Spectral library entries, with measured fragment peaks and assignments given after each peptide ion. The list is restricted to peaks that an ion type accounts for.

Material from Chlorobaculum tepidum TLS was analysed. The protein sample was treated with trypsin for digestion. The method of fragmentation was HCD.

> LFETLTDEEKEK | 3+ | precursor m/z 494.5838
    1092.536:214 = y9
    991.497:462 = y8
    878.409:903 = y7
    860.398:172 = y7-H2O
    777.362:559 = y6
    662.339:178 = y5
    602.292:295 = y10-H2O(2+)
    533.291:223 = y4
    404.248:139 = y3
    386.241:134 = y3-H2O
    261.159:184 = b2
    258.145:183 = y2-H2O
    233.165:1000 = a2
Conf.: 0.99

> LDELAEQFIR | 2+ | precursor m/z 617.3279
    1120.563:344 = y9
    1005.541:455 = y8
    876.494:433 = y7
    763.409:1000 = y6
    692.372:402 = y5
    674.359:76 = y5-H2O
    563.330:300 = y4
    546.303:95 = y4-NH3
    435.271:104 = y3
    358.161:375 = b3
    340.151:68 = b3-H2O
    330.166:39 = a3
    288.203:66 = y2
    261.160:64 = internal-FI
    245.077:167 = internal-DE
    243.133:64 = internal-EL
    229.118:577 = b2
    217.081:44 = internal-DE-CO
    215.139:48 = internal-EL-CO
    201.123:259 = a2
Conf.: 0.99

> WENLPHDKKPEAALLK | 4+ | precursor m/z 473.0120
    1112.666:188 = y10
    997.641:152 = y9
    869.543:168 = y8
    741.451:1000 = y7
    673.893:768 = y12(2+)
    644.399:182 = y6
    625.367:517 = y11(2+)
    606.335:255 = internal-PHDKK
    595.346:209 = internal-PEAALL
    526.229:160 = b4-NH3
    515.355:255 = y5
    482.261:185 = internal-PEAAL
    478.241:172 = internal-PHDK
    469.007:277 = precursor-NH3(4+) 13C
    468.757:234 = precursor-NH3(4+)
    449.599:278 = y12(3+)
    417.247:195 = y11(3+)
    373.281:199 = y3
    371.229:420 = y7(2+)
    369.177:207 = internal-PEAA
    350.146:288 = internal-PHD
    298.140:240 = internal-PEA
    260.197:482 = y2
Conf.: 0.99

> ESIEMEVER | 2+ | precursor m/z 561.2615
    905.440:293 = y7
    792.355:1000 = y6
    774.344:233 = y6-H2O
    663.313:914 = y5
    532.273:423 = y4
    514.261:59 = y4-H2O
    441.198:84 = b4-H2O
    403.230:210 = y3
    386.202:53 = y3-NH3
    312.155:195 = b3-H2O
    304.161:180 = y2
    217.081:143 = b2
    199.071:146 = b2-H2O
    189.086:110 = a2
Conf.: 0.99

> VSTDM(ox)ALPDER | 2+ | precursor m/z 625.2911
    847.399:184 = y7
    700.362:365 = y6
    629.325:269 = y5
    516.242:1000 = y4
    403.184:230 = b4
    304.162:921 = y2
    270.144:191 = b3-H2O
Conf.: 0.99